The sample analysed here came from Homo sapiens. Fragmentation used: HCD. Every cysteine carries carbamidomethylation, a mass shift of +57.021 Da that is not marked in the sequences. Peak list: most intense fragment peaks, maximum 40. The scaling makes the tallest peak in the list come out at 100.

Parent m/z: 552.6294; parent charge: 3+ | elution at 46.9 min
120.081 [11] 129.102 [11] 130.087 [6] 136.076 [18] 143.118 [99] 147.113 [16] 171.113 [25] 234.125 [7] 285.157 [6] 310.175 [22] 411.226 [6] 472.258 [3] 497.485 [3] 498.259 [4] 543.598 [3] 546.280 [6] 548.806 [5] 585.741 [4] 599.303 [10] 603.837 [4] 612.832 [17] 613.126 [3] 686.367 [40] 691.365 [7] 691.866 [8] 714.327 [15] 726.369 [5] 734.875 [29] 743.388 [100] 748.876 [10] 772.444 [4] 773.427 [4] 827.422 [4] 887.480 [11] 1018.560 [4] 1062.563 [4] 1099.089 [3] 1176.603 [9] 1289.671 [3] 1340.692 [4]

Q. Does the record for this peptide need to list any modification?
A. No, none.

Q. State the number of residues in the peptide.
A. A total of 14 residues.

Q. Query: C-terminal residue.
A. Lysine (K).

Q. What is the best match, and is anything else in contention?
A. GLNFQRLLDTSTYK
Estimated confidence: 99%
Other candidates: -

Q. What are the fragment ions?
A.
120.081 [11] [imm F] 129.102 [11] [y1-H2O] 130.087 [6] [y1-NH3] 136.076 [18] [imm Y] 143.118 [99] [a2] 147.113 [16] [y1] 171.113 [25] [b2] 234.125 [7] [none] 285.157 [6] [b3] 310.175 [22] [y2] 411.226 [6] [y3] 472.258 [3] [none] 497.485 [3] [none] 498.259 [4] [y4] 543.598 [3] [none] 546.280 [6] [NFQR internal] 548.806 [5] [y9 2+] 585.741 [4] [none] 599.303 [10] [y5] 603.837 [4] [y10-H2O 2+] 612.832 [17] [y10 2+] 613.126 [3] [none] 686.367 [40] [y11 2+] 691.365 [7] [none] 691.866 [8] [none] 714.327 [15] [y6] 726.369 [5] [none] 734.875 [29] [y12-NH3 2+] 743.388 [100] [y12 2+] 748.876 [10] [none] 772.444 [4] [none] 773.427 [4] [none] 827.422 [4] [y7] 887.480 [11] [none] 1018.560 [4] [none] 1062.563 [4] [none] 1099.089 [3] [none] 1176.603 [9] [none] 1289.671 [3] [none] 1340.692 [4] [none]

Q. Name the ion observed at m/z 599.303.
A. m/z 599.303 is identified as y5, representing the last 5 residues (TSTYK), charge 1+.

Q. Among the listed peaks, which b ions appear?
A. b2 and b3.

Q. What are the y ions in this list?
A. y1, y2, y3, y4, y5, y6, y7, y9, y10, y11 and y12.